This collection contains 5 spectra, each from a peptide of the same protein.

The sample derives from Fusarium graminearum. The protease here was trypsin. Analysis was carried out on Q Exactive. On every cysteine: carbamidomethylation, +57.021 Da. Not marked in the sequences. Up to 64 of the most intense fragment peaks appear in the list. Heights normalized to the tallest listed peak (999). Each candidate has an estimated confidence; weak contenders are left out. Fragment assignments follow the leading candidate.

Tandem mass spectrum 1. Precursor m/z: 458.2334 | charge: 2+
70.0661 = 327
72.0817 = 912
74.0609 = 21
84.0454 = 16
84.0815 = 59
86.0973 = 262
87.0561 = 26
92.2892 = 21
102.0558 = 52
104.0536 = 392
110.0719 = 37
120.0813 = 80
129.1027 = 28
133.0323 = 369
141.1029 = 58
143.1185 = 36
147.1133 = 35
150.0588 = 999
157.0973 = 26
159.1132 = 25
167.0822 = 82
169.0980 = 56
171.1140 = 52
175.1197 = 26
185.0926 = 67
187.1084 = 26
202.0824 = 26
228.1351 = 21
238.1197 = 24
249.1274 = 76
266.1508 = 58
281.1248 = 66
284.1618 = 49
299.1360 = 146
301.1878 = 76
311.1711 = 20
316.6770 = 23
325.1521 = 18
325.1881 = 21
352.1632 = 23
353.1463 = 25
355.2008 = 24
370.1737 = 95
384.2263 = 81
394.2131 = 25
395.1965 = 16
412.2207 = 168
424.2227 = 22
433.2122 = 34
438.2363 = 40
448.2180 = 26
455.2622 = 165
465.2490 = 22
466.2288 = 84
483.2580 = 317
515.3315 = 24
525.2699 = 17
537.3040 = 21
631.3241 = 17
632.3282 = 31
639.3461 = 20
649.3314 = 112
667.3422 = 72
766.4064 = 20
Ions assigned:
150.06  y_1
249.13  y_2
433.21  y_4
169.10  b_2
370.17  b_4
483.26  b_5
667.34  b_7
766.41  b_8
238.12  b_3-H2O
352.16  b_4-H2O
353.15  b_4-NH3
465.25  b_5-H2O
466.23  b_5-NH3
649.33  b_7-H2O
141.10  a_2
228.14  a_3
455.26  a_5
639.35  a_7
157.10  PS-CO internal
159.11  SV-CO internal
167.08  PS-H2O internal
185.09  PS internal
187.11  SV internal
202.08  SN internal
266.15  PSV-H2O internal
281.12  PSN-H2O internal
284.16  PSV internal
299.14  PSN internal
325.19  NLP internal
412.22  PSNL internal
70.07  imm(P)
72.08  imm(V)
86.10  imm(L/I)
87.06  imm(N)
104.05  imm(M)
Putative peptide: APSNLPSVM (98%)

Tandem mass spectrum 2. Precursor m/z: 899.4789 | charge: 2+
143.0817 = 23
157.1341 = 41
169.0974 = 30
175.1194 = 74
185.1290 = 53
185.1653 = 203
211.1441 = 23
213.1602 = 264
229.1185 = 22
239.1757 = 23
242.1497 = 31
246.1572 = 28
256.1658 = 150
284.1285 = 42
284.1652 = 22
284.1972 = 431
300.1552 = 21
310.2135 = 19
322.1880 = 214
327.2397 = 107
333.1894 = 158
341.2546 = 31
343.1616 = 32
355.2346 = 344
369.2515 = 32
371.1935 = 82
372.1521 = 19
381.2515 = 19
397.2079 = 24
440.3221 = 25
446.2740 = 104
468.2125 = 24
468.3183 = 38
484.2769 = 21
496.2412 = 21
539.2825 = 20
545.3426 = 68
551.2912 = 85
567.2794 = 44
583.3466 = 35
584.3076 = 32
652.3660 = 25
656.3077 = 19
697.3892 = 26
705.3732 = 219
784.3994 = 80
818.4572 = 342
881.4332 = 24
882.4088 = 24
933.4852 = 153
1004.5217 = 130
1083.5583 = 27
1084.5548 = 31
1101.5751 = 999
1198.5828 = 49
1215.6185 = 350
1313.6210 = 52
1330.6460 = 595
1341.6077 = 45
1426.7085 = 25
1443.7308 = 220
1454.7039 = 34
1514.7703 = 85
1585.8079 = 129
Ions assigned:
175.12  y_1
246.16  y_2
333.19  y_3
446.27  y_4
545.34  y_5
705.37  y_6
818.46  y_7
933.49  y_8
1004.52  y_9
1101.58  y_10
551.29  y_10++
1215.62  y_11
1330.65  y_12
1443.73  y_13
1514.77  y_14
1585.81  y_15
213.16  b_2
284.20  b_3
355.23  b_4
468.32  b_5
583.35  b_6
697.39  b_7
1083.56  y_10-H2O
1084.55  y_10-NH3
1198.58  y_11-NH3
1313.62  y_12-NH3
1426.71  y_13-NH3
784.40  y_15-H2O++
185.17  a_2
327.24  a_4
440.32  a_5
143.08  AA internal
157.13  IA-CO internal
169.10  PA internal
185.13  IA internal
229.12  ID internal
256.17  IAA internal
300.16  AID internal
343.16  IDN internal
369.25  IAAI internal
371.19  AAID internal
397.21  PADI internal
656.31  PADICV internal
Putative peptide: VIAAIDNPADICVISAR (99%)

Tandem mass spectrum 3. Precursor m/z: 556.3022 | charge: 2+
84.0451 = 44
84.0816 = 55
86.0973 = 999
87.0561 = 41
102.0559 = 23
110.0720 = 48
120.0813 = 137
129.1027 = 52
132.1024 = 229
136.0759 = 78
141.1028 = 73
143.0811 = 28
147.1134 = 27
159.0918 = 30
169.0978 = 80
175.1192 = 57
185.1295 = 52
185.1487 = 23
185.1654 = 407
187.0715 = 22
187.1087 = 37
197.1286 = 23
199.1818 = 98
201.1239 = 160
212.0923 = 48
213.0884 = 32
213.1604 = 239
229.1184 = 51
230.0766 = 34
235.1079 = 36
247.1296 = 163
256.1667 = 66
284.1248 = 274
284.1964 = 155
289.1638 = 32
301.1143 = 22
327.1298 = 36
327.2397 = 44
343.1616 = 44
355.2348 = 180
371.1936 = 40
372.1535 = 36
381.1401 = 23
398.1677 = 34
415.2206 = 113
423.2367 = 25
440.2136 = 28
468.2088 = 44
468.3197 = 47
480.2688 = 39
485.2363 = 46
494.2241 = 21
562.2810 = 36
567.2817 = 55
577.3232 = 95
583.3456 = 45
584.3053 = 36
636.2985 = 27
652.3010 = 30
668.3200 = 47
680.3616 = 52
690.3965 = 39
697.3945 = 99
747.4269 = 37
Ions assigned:
132.10  y_1
247.13  y_2
415.22  y_4
213.16  b_2
284.20  b_3
355.23  b_4
468.32  b_5
583.35  b_6
697.39  b_7
229.12  y_2-H2O
680.36  b_7-NH3
185.17  a_2
327.24  a_4
141.10  PA-CO internal
143.08  AA internal
169.10  PA internal
185.13  IA internal
187.07  AD internal
230.08  DN internal
256.17  IAA internal
284.12  PAD internal
327.13  DNP internal
343.16  IDN internal
371.19  AAID internal
398.17  DNPA internal
440.21  IDNP internal
86.10  imm(L/I)
87.06  imm(N)
Putative peptide: VIAAIDNPADI (99%)

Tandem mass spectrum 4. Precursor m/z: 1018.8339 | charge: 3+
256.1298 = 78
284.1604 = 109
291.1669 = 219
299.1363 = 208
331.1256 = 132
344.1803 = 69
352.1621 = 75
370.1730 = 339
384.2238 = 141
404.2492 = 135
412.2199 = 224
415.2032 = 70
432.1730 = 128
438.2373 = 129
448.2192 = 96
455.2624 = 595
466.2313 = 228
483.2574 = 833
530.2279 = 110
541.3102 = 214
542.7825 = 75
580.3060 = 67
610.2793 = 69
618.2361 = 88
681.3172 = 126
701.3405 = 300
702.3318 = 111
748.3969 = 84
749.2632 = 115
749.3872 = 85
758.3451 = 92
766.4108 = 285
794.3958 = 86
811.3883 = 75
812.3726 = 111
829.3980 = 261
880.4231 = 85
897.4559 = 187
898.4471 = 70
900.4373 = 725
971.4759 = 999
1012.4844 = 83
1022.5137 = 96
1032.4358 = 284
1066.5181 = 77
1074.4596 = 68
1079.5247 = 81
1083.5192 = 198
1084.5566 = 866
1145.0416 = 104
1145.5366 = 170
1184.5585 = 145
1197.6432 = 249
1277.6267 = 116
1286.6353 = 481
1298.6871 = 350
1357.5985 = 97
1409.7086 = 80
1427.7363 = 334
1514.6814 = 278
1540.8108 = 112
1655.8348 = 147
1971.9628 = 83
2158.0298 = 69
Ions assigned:
291.17  y_3
404.25  y_4
541.31  y_5
701.34  y_6
829.40  y_7
415.20  y_7++
900.44  y_8
971.48  y_9
1084.56  y_10
542.78  y_10++
1197.64  y_11
1298.69  y_12
1427.74  y_13
1540.81  y_14
1655.83  y_15
1971.96  y_18
2158.03  y_20
1079.52  y_20++
1145.04  y_21++
1286.64  y_24++
256.13  b_3
370.17  b_4
483.26  b_5
580.31  b_6
766.41  b_8
897.46  b_9
1012.48  b_10
1083.52  b_11
1184.56  b_12
1514.68  b_15
811.39  y_7-H2O
812.37  y_7-NH3
1409.71  y_13-H2O
1277.63  y_24-H2O++
352.16  b_4-H2O
466.23  b_5-NH3
748.40  b_8-H2O
749.39  b_8-NH3
880.42  b_9-NH3
455.26  a_5
284.16  PSV internal
299.14  PSN internal
331.13  SQD internal
344.18  IET internal
384.22  LAAQ internal
412.22  PSNL internal
432.17  TSQD internal
530.23  PSVMN(+0.98) internal
1145.54  y_21++ isotope
Putative peptide: APSNLPSVMN(+0.98)ATSQDIETLLAAQCHLGSK (95%)

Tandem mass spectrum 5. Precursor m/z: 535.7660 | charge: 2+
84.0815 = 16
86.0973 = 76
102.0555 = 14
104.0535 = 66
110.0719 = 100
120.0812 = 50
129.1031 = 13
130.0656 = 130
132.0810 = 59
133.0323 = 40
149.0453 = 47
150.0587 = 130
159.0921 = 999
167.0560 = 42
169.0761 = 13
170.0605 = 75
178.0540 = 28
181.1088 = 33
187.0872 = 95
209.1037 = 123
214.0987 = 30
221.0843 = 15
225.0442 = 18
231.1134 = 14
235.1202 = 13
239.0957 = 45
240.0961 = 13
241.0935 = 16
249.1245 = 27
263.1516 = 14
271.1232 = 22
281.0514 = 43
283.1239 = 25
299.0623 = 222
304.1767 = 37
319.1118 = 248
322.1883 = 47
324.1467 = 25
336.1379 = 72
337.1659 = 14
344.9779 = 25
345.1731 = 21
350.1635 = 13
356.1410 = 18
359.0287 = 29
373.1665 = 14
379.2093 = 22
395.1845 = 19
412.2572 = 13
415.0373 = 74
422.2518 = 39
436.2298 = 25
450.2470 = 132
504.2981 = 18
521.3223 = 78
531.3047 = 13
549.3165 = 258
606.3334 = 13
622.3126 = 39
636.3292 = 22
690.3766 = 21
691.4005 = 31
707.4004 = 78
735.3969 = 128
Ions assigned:
150.06  y_1
336.14  y_2
209.10  b_2
322.19  b_3
379.21  b_4
450.25  b_5
549.32  b_6
735.40  b_7
304.18  b_3-H2O
531.30  b_6-H2O
181.11  a_2
422.25  a_5
521.32  a_6
707.40  a_7
345.17  WW-CO internal
373.17  WW internal
86.10  imm(L/I)
104.05  imm(M)
110.07  imm(H)
159.09  imm(W)
Putative peptide: HAIGAVWWM (99%)

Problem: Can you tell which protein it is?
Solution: Small ribosomal subunit protein uS2 (RPS0, A0A2H3HG08, Gibberella zeae).

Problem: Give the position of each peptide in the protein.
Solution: APSNLPSVM (2-10), APSNLPSVMNATSQDIETLLAAQCHLGSK (2-30), VIAAIDNPADI (66-76), VIAAIDNPADICVISAR (66-82), HAIGAVWWM (171-179).

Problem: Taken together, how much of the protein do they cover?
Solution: The coverage comes to 55 of 294 residues, or 19%.